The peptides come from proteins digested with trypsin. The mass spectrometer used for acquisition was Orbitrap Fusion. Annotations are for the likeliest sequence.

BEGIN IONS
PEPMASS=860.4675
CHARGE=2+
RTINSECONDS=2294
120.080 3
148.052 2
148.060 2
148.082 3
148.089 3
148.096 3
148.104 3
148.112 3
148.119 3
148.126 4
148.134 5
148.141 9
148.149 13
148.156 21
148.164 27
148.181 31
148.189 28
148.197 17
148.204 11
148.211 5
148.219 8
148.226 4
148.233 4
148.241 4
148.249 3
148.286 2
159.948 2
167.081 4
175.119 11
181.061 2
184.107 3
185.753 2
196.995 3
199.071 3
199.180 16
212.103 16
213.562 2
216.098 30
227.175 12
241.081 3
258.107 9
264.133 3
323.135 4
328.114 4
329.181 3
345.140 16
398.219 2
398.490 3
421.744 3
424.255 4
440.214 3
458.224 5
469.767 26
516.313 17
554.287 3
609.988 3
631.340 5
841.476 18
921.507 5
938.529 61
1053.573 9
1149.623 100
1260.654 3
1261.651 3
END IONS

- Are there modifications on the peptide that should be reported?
  Nope.

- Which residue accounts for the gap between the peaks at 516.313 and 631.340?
  The step is 115.027; aspartate (D) has residue mass 115.027 and matches it.

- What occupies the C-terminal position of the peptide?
  It is arginine (R).

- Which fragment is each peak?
    175.119 y1+ +R
  516.313 y4+ +EVI
  631.340 y5+ +D
  841.476 y7+ +PI
  938.529 y8+ +P
  469.767 y8++
  1149.623 y10+ +PN
  227.175 b2+ +LL
  921.507 y8-NH3+
  1260.654 y11-H2O+
  1261.651 y11-NH3+
  424.255 b4-H2O+
  554.287 b5-NH3+
  199.180 a2+
  184.107 int(PN-CO)
  212.103 int(PN)
  216.098 int(SQ)
  258.107 int(QE)
  329.181 int(LSQ)
  345.140 int(SQE)
  458.224 int(LSQE)

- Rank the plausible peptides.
  #1 LLSQEPNPPIDEVIR - 0.99

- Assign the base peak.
  Ion y10+ is the peak at m/z 1149.623: the last 10 residues (PNPPIDEVIR), charge 1+.

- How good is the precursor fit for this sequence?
  A theoretical m/z of 860.4674 puts the error at +0.1 ppm.